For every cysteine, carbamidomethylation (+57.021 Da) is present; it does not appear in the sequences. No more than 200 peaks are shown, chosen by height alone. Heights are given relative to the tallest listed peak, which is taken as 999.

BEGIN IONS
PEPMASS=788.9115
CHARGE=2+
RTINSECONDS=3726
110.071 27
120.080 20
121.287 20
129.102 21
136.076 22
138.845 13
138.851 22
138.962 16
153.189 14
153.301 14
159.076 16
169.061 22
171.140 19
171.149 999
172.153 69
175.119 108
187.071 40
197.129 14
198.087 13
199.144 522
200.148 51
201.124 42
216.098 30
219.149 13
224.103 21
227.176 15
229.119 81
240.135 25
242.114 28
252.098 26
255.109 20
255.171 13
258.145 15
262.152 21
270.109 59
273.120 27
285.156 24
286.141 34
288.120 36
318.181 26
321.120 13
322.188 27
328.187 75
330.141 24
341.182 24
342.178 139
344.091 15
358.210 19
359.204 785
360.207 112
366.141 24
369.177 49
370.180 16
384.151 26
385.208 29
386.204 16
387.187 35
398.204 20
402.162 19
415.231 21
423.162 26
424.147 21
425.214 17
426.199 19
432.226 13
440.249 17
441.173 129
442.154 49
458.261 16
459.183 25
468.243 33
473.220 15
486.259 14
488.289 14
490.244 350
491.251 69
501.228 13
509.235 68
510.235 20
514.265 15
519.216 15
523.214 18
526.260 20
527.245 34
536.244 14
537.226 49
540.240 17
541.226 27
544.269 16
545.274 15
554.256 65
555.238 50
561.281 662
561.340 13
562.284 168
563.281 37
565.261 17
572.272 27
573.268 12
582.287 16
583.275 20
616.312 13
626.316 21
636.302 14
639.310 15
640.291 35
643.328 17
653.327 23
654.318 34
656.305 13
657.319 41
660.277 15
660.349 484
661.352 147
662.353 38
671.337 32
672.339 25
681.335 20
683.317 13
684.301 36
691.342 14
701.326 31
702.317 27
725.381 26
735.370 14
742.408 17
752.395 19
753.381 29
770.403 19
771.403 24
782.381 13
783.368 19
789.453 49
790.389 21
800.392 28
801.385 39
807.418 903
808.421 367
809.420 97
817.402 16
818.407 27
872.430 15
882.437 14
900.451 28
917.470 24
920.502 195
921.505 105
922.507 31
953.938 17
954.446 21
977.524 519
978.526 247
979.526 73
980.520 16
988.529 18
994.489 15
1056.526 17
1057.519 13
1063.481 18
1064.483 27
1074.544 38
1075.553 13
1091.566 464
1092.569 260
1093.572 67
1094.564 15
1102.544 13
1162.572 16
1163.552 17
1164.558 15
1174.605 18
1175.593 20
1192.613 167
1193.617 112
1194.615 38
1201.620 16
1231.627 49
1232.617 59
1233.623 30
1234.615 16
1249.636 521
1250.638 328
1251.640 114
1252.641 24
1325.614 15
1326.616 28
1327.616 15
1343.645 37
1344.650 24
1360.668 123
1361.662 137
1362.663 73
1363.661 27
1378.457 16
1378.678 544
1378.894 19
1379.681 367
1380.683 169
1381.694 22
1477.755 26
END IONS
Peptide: VVEGTNGLFVAMPSR - 0.99
Modified residues: none
Mass error: +0.3 ppm
Intensity explained: 83%
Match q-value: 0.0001
From protein: Putative septation protein SpoVG (spoVG, A0A857DDQ2)
Neutral mass: 1575.808 Da
What each peak is: 175.12 [y1]; 262.15 [y2]; 359.20 [y3]; 490.24 [y4]; 561.28 [y5]; 660.35 [y6]; 807.42 [y7]; 920.50 [y8]; 977.52 [y9]; 1091.57 [y10]; 1192.61 [y11]; 1249.64 [y12]; 1378.68 [y13]; 1477.76 [y14]; 199.14 [b2]; 328.19 [b3]; 385.21 [b4]; 486.26 [b5]; 657.32 [b7]; 770.40 [b8]; 917.47 [b9]; 342.18 [y3-NH3]; 473.22 [y4-NH3]; 643.33 [y6-NH3]; 1074.54 [y10-NH3]; 1174.61 [y11-H2O]; 1175.59 [y11-NH3]; 1231.63 [y12-H2O]; 1232.62 [y12-NH3]; 616.31 [y12-H2O++]; 1360.67 [y13-H2O]; 1361.66 [y13-NH3]; 681.34 [y13-NH3++]; 468.24 [b5-H2O]; 582.29 [b6-H2O]; 583.28 [b6-NH3]; 639.31 [b7-H2O]; 640.29 [b7-NH3]; 752.40 [b8-H2O]; 753.38 [b8-NH3]; 900.45 [b9-NH3]; 171.15 [a2]; 458.26 [a5]; 742.41 [a8]; 159.08 [internal-GT]; 169.06 [internal-EG-H2O]; 187.07 [internal-EG]; 198.09 [internal-TN-H2O]; 201.12 [internal-VE-CO]; 216.10 [internal-TN]; 229.12 [internal-VE]; 255.11 [internal-GTN-H2O]; 270.11 [internal-EGT-H2O]; 273.12 [internal-GTN]; 285.16 [internal-NGL]; 286.14 [internal-VEG]; 288.12 [internal-EGT]; 318.18 [internal-GLF]; 330.14 [internal-GTNG]; 386.20 [internal-TNGL]; 387.19 [internal-VEGT]; 402.16 [internal-EGTN]; 432.23 [internal-NGLF]; 120.08 [immonium F]; 172.15 [a2 isotope]; 200.15 [b2 isotope]; 360.21 [y3 isotope]; 491.25 [y4 isotope]; 562.28 [y5 isotope]; 661.35 [y6 isotope]; 662.35 [y6 2nd isotope]; 808.42 [y7 isotope]; 809.42 [y7 2nd isotope]; 921.51 [y8 isotope]; 922.51 [y8 2nd isotope]; 978.53 [y9 isotope]; 979.53 [y9 2nd isotope]; 1075.55 [y10-NH3 isotope]; 1092.57 [y10 isotope]; 1093.57 [y10 2nd isotope]; 1193.62 [y11 isotope]; 1194.62 [y11 2nd isotope]; 1233.62 [y12-NH3 isotope]; 1250.64 [y12 isotope]; 1251.64 [y12 2nd isotope]; 1252.64 [y12 3rd isotope]; 1362.66 [y13-NH3 isotope]; 1363.66 [y13-NH3 2nd isotope]; 1379.68 [y13 isotope]; 1380.68 [y13 2nd isotope]; 1381.69 [y13 3rd isotope]

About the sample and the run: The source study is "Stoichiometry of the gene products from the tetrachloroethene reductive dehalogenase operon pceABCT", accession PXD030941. The sample under study is from Dehalobacter restrictus. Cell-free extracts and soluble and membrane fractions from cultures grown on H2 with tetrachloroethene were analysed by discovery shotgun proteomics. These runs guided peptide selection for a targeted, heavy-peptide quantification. Proteolytic enzyme: trypsin. How were the spectra acquired? On Orbitrap Exploris 480, using HCD.